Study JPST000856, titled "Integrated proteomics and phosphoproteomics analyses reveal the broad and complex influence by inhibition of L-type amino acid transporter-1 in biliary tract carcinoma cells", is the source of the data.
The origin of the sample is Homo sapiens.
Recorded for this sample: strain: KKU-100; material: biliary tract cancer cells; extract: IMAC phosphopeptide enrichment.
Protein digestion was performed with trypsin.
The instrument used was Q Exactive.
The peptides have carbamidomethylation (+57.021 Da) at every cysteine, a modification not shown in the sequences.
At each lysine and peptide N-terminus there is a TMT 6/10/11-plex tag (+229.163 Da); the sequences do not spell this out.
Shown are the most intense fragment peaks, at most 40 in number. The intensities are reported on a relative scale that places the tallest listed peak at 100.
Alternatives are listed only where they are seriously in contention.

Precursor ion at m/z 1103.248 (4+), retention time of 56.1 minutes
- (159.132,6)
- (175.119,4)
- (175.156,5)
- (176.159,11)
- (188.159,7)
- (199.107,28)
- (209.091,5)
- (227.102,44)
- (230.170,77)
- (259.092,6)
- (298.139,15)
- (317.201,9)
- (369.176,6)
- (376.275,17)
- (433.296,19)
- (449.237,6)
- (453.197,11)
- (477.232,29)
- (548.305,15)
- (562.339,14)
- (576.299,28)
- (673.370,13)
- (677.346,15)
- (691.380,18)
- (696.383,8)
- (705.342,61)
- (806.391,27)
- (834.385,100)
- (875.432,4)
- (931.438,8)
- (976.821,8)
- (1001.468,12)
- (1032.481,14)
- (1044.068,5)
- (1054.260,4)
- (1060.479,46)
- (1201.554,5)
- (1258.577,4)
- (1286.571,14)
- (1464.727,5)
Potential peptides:
- SCVEEPEPEPEAAEGDGDKKGNAEGS[+79.9663]S[+79.9663]DEEGK [probable]
Modifications: phosphorylation on S26 and phosphorylation on S27
Calculated monoisotopic mass: 4408.9590 Da
Explained intensity: 89%
Bond coverage: 12 of 31
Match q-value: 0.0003
Protein: Hepatoma-derived growth factor (HDGF, P51858)
Protein positions: 107-138
Order not shown by the fragments: P8-E9, P10-D28
Fragment matches: int EP-CO (199.11), int EP-H2O (209.09), int EP (227.10), intact tag (230.17), int EE (259.09), int PEA (298.14), b1 (317.20), int PEAA (369.18), y1 (376.28), y2 (433.30), a2 (449.24), int EPEP (453.20), b2 (477.23), a3 (548.31), y3 (562.34), b3 (576.30), y4-H2O (673.37), a4 (677.35), y4 (691.38), b4 (705.34), a5 (806.39), b5 (834.39), y6-H3PO4 (875.43), b6 (931.44), a7 (1032.48), b7 (1060.48), a9 (1258.58), b9 (1286.57)